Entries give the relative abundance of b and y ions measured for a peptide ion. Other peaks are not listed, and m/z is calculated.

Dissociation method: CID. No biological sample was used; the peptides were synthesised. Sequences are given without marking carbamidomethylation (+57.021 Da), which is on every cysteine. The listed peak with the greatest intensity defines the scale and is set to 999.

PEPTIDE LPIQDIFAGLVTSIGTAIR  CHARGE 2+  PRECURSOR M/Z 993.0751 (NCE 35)
(1087.647 999) "y11"
(917.541 722) "y9"
(818.473 668) "y8"
(1305.753 655) "y13"
(1158.684 564) "y12"
(517.309 340) "y5"
(717.425 328) "y7"
(567.314 312) "b5"
(630.393 240) "y6"
(1030.625 225) "y10"
(1167.677 225) "b11"
(898.503 184) "b8"
(1418.837 179) "y14"
(827.466 173) "b7"
(1068.609 167) "b10"
(680.398 163) "b6"
(955.525 155) "b9"
(1533.864 113) "y15"
(452.287 88) "b4"
(1661.922 87) "y16"
(359.240 80) "y3"
(767.435 59) "y15²⁺"
(460.288 55) "y4"
(653.380 48) "y13²⁺"
(1268.725 46) "b12"
(544.327 35) "y11²⁺"
(831.465 34) "y16²⁺"
(1811.031 34) "b18"
(1355.757 27) "b13"
(288.203 27) "y2"
(1626.910 21) "b16"
(1525.862 20) "b15"
(936.533 19) "y18²⁺"
(1697.947 17) "b17"
(324.228 15) "b3"
(459.274 14) "y9²⁺"
(1775.006 12) "y17"
(1468.841 12) "b14"
(515.816 11) "y10²⁺"

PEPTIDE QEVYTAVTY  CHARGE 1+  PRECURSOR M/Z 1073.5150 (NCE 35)
(791.393 999) "b7"
(892.441 695) "b8"
(692.325 331) "b6"
(717.345 105) "y6"
(621.288 67) "b5"
(357.177 63) "b3"
(520.240 61) "b4"
(816.414 42) "y7"
(554.282 33) "y5"
(453.234 7) "y4"
(382.197 6) "y3"
(945.456 4) "y8"

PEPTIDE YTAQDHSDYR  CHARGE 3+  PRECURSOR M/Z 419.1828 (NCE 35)
(496.215 999) "y8²⁺"
(546.739 363) "y9²⁺"
(338.182 247) "y2"
(265.118 149) "b2"
(459.683 98) "b8²⁺"
(339.154 71) "y5²⁺"
(460.696 43) "y7²⁺"
(540.241 19) "y4"
(396.667 19) "y6²⁺"
(358.654 16) "b6²⁺"
(402.170 12) "b7²⁺"
(541.215 9) "b9²⁺"
(175.119 6) "y1"
(792.327 6) "y6"
(579.241 5) "b5"
(453.209 4) "y3"
(336.155 4) "b3"
(677.300 4) "y5"
(464.214 3) "b4"
(270.624 1) "y4²⁺"
(920.386 1) "y7"
(716.300 1) "b6"
(169.595 1) "y2²⁺"

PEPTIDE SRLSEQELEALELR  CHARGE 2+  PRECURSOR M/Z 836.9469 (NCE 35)
(1385.691 999) "b12"
(601.367 551) "y5"
(1072.527 526) "b9"
(1100.595 425) "y9"
(288.203 421) "y2"
(573.299 300) "b5"
(843.493 231) "y7"
(1429.753 193) "y12"
(1143.564 181) "b10"
(1316.669 176) "y11"
(1498.775 166) "b13"
(972.536 165) "y8"
(1256.648 150) "b11"
(830.400 136) "b7"
(730.409 135) "y6"
(1229.637 109) "y10"
(943.484 102) "b8"
(701.358 86) "b6"
(530.330 60) "y4"
(572.286 49) "b10²⁺"
(417.246 48) "y3"
(793.431 43) "y13²⁺"
(444.257 38) "b4"
(536.767 35) "b9²⁺"
(628.828 23) "b11²⁺"
(244.140 19) "b2"
(357.224 17) "b3"
(472.246 16) "b8²⁺"
(749.891 16) "b13²⁺"
(693.349 11) "b12²⁺"
(715.380 8) "y12²⁺"
(550.801 8) "y9²⁺"
(615.322 5) "y10²⁺"
(486.772 4) "y8²⁺"
(422.250 3) "y7²⁺"
(415.704 2) "b7²⁺"

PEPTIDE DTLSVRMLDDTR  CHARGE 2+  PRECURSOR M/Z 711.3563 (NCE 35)
(1146.546 999) "b10"
(276.167 723) "y2"
(1031.519 415) "b9"
(653.843 319) "y11²⁺"
(391.194 150) "y3"
(916.492 44) "b8"
(750.345 24) "y6"
(672.367 18) "b6"
(1247.594 14) "b11"
(506.221 13) "y4"
(619.305 8) "y5"
(603.319 5) "y10²⁺"
(803.408 4) "b7"
(546.777 4) "y9²⁺"
(217.082 3) "b2"
(417.198 3) "b4"
(516.263 3) "b9²⁺"
(516.266 3) "b5"
(624.300 2) "b11²⁺"
(330.166 2) "b3"
(503.261 2) "y8²⁺"
(906.446 2) "y7"
(1005.515 1) "y8"
(1092.547 1) "y9"
(1205.631 1) "y10"

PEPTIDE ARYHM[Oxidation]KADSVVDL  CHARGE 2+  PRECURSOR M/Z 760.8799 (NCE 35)
(695.333 999) "b12²⁺"
(637.819 707) "b11²⁺"
(588.285 382) "b10²⁺"
(989.462 176) "b8"
(647.311 166) "y11²⁺"
(647.325 166) "y6"
(528.268 124) "b4"
(725.361 104) "y12²⁺"
(675.303 87) "b5"
(803.398 62) "b6"
(874.435 58) "b7"
(495.235 53) "b8²⁺"
(532.298 38) "y5"
(1175.563 37) "b10"
(538.751 34) "b9²⁺"
(846.457 29) "y8"
(565.779 29) "y10²⁺"
(993.492 28) "y9"
(718.362 27) "y7"
(346.197 26) "y3"
(497.250 18) "y9²⁺"
(228.146 15) "b2"
(391.209 15) "b3"
(1076.494 12) "b9"
(402.203 11) "b6²⁺"
(247.129 10) "y2"
(445.266 10) "y4"
(437.721 9) "b7²⁺"
(1274.631 6) "b11"
(1293.614 6) "y11"
(1130.551 5) "y10"

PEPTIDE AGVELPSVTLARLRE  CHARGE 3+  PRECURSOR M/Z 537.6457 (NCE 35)
(692.401 999) "y12²⁺"
(571.338 804) "y10²⁺"
(627.880 326) "y11²⁺"
(470.261 204) "b5"
(741.936 82) "y13²⁺"
(522.812 72) "y9²⁺"
(357.177 65) "b4"
(770.446 60) "y14²⁺"
(228.134 53) "b3"
(379.238 36) "y6²⁺"
(573.347 19) "y4"
(757.468 18) "y6"
(854.462 17) "b9"
(654.346 16) "b7"
(654.388 16) "b13²⁺"
(417.246 13) "y3"
(597.846 10) "b12²⁺"
(322.696 10) "y5²⁺"
(479.296 9) "y8²⁺"
(304.162 8) "y2"
(753.414 8) "b8"
(567.314 7) "b6"
(287.177 4) "y4²⁺"
(644.384 4) "y5"
(209.126 3) "y3²⁺"
(957.584 2) "y8"
(858.516 2) "y7"
(1194.684 1) "b12"

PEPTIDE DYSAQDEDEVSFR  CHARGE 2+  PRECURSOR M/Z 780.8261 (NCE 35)
(996.427 999) "y8"
(409.219 909) "y3"
(641.781 752) "y11²⁺"
(1124.485 583) "y9"
(1152.433 533) "b10"
(752.357 341) "y6"
(508.288 296) "y4"
(881.400 289) "y7"
(1195.523 277) "y10"
(1282.555 222) "y11"
(565.225 170) "b5"
(637.330 153) "y5"
(562.746 150) "y9²⁺"
(1053.364 142) "b9"
(366.130 137) "b3"
(322.187 134) "y2"
(723.313 132) "y12²⁺"
(279.098 113) "b2"
(680.252 113) "b6"
(1239.465 97) "b11"
(809.295 97) "b7"
(598.265 83) "y10²⁺"
(924.322 78) "b8"
(437.167 69) "b4"
(1386.533 41) "b12"
(441.204 2) "y7²⁺"